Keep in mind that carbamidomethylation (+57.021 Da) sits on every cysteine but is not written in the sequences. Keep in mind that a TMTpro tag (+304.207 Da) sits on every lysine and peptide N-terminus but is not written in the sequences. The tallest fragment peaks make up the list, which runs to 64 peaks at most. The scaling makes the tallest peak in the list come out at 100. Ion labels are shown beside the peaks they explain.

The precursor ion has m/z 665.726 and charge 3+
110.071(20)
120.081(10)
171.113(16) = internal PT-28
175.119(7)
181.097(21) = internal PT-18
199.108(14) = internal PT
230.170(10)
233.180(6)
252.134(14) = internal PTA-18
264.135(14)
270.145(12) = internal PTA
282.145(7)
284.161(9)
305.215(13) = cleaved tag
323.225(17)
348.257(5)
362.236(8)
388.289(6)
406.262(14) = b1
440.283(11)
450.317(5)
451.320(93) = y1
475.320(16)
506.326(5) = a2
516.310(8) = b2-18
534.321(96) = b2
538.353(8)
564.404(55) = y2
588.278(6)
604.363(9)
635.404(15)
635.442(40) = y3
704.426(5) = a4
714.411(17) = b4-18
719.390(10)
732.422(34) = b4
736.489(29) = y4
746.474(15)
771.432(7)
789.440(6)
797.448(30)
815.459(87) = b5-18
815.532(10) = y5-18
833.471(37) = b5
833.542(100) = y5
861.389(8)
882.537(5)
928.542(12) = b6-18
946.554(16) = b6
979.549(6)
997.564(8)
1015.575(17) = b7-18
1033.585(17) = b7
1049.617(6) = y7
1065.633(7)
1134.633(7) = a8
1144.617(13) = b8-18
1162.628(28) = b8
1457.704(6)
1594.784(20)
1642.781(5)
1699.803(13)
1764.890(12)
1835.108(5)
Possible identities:
1) TQPTTLSEPTAIK (high)
Modified residues: only the fixed ones
Matched intensity: 70%
Bond coverage: 11 of 12
Protein: Dystrophin (Dmd, P11530)
Neutral mass: 1994.156 Da

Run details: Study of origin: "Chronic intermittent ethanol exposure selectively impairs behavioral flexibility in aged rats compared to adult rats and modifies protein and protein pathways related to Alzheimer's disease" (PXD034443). The material is from Rattus norvegicus. Recorded for this sample: material: hippocampus; time: aged (70 weeks old at start); tmt mix: ethanol gavage and water gavage rats; fraction: 2. Proteolysis: trypsin. Source instrument: Q Exactive HF.